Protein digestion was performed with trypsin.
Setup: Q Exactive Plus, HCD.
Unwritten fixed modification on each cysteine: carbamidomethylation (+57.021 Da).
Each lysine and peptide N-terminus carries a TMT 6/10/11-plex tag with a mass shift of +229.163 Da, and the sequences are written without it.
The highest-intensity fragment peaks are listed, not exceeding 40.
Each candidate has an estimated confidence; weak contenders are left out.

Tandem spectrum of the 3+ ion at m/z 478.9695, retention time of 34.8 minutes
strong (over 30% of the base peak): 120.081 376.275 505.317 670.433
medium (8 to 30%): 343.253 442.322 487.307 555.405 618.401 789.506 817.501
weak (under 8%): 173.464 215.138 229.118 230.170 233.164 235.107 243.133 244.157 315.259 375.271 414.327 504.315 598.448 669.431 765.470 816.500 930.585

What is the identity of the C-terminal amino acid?
K = lysine.

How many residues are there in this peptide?
8 residues in total.

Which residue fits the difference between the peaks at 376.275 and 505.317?
The step is 129.042; glutamate (E) has residue mass 129.043 and matches it.

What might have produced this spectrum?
{"LVLDFLEK": "99%"}

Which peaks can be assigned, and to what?
  670.433 b(4)
  505.317 y(2)
  120.081 imm F
  376.275 y(1)
  817.501 b(5)
  442.322 b(2)
  618.401 y(3)
  487.307 y(2)-H2O
  555.405 b(3)
  343.253 b(1)
  789.506 a(5)
  230.170 whole tag
  244.157 y(2)-H2O++
  315.259 a(1)
  765.470 y(4)
  215.138 internal LE-CO
  414.327 a(2)
  930.585 b(6)
  229.118 internal LD
  243.133 internal LE

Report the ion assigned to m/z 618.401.
m/z 618.401 corresponds to y(3), i.e. the last 3 residues (LEK), charge 1+.

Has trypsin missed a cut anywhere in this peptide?
Count: 0.

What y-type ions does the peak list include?
y1, y2, y3 and y4.

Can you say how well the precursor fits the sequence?
Against the calculated m/z of 478.9706, the error is -2.3 ppm.